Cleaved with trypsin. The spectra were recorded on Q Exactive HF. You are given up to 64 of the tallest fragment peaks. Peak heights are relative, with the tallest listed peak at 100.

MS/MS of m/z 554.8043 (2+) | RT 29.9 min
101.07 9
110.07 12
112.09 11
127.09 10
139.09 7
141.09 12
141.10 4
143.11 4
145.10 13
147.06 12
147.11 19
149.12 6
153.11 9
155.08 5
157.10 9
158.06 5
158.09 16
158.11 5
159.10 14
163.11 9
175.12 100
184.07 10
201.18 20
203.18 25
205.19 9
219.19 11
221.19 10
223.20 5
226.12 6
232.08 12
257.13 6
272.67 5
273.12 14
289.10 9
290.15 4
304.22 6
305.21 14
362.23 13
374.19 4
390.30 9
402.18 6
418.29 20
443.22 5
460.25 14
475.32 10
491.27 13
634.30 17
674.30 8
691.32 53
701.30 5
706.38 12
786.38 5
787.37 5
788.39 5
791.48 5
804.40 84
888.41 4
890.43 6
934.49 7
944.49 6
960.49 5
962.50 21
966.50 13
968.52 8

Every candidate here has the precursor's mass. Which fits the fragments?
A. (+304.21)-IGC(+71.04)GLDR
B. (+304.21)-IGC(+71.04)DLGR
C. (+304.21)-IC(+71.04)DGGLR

It's A: (+304.21)-IGC(+71.04)GLDR.

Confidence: 90%
Fragment matches: y1 (175.12), y6 (691.32), b1 (418.29), y5 (634.30), y1-NH3 (158.09), y2-NH3 (273.12), y4 (460.25), b4 (706.38), immonium R-NH3 (112.09), b2 (475.32), a1 (390.30), internal GC(+71.04)G (289.10), y6-NH3 (674.30), b6 (934.49), internal GC(+71.04)GL (402.18), y4-NH3 (443.22), y2 (290.15)